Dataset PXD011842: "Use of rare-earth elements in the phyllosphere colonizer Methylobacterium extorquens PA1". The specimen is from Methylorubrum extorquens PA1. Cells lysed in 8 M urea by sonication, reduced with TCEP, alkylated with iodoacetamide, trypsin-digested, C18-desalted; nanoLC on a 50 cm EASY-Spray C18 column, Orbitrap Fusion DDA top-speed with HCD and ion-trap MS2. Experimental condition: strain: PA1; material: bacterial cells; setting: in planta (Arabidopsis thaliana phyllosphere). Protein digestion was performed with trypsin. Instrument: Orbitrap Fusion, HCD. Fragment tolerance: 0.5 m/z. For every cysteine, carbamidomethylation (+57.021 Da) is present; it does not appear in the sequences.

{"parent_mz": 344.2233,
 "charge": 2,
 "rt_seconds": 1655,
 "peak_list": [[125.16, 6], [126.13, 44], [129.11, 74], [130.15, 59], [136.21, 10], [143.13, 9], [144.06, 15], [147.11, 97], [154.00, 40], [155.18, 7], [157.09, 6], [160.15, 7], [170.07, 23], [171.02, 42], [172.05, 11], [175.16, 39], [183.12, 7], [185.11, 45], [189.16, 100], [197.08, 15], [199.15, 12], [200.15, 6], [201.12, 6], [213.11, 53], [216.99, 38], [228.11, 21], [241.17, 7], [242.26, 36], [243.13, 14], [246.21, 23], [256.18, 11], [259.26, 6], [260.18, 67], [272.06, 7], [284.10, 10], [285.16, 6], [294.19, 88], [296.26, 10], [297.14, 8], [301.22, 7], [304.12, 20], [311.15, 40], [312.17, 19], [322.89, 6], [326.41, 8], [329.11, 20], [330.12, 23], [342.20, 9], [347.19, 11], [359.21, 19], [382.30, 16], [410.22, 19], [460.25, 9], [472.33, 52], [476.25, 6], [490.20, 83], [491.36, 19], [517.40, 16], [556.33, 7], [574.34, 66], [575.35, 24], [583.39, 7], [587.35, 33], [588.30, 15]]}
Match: IGGLTVK (confidence 98%)
Modified residues: none | Monoisotopic mass: 686.4327 Da | Error: -0.9 ppm | Bond coverage: 6 of 6 | Protein: phosphoglucomutase (alpha-D-glucose-1,6-bisphosphate-dependent) (KEC54_16130, A0AAX3WD20) | Residues: 444-450 | Observed mass: 686.432 Da | Order taken from the database: none
Assignments:
147.11,y1
246.21,y2
347.19,y3
460.25,y4
517.40,y5
259.26,y5 2+
574.34,y6
171.02,b2
228.11,b3
129.11,y1-H2O
556.33,y6-H2O
143.13,a2
575.35,y6 isotope